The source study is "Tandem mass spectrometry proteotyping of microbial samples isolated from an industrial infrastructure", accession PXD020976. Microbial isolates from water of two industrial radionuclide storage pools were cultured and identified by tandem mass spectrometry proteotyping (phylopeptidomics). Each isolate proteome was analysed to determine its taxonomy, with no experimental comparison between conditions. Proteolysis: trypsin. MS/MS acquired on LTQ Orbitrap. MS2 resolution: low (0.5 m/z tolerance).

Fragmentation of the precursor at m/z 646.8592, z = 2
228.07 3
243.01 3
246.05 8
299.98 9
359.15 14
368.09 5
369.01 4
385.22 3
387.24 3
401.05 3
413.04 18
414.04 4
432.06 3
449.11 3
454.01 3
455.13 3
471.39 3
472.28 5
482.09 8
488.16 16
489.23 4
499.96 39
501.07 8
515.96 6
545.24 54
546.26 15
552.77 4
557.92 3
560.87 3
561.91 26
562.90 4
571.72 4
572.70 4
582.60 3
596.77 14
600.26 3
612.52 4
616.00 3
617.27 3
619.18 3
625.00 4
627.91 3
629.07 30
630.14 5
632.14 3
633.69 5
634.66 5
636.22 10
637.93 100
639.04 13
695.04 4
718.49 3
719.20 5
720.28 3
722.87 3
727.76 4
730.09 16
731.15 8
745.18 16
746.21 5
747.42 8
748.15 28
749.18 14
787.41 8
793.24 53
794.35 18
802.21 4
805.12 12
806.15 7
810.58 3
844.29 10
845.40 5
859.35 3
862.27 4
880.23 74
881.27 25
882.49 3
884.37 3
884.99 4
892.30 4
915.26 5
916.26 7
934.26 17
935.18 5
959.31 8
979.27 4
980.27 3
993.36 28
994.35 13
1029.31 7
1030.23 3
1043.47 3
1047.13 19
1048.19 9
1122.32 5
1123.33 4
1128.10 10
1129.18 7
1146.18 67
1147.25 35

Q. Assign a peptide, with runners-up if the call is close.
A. GLELSFTGEIVK (firm, 99%)

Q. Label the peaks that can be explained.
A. 246.05 y2, 359.15 y3, 488.16 y4, 545.24 y5, 793.24 y7, 880.23 y8, 993.36 y9, 1122.32 y10, 561.91 y10 2+, 299.98 b3, 413.04 b4, 499.96 b5, 748.15 b7, 805.12 b8, 934.26 b9, 1146.18 b11, 228.07 y2-H2O, 862.27 y8-H2O, 482.09 b5-H2O, 730.09 b7-H2O, 916.26 b9-H2O, 1029.31 b10-H2O, 629.07 b6-H2O or y6-NH3, 637.93 parent-H2O 2+, 414.04 b4 isotope, 489.23 y4 isotope, 501.07 b5 isotope, 546.26 y5 isotope, 731.15 b7-H2O isotope, 749.18 b7 isotope, 794.35 y7 isotope, 806.15 b8 isotope, 881.27 y8 isotope, 935.18 b9 isotope, 994.35 y9 isotope, 1030.23 b10-H2O isotope, 1123.33 y10 isotope, 1147.25 b11 isotope

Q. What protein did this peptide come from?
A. Metal-pseudopaline receptor CntO (cntO, A0ABN9HYU9, Ralstonia pickettii), residues 562 to 573; number of other genes with the same peptide: 3.

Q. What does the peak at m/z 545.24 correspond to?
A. m/z 545.24 is due to y5, that is, the last 5 residues (GEIVK), charge 1+.

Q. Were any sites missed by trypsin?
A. It has none.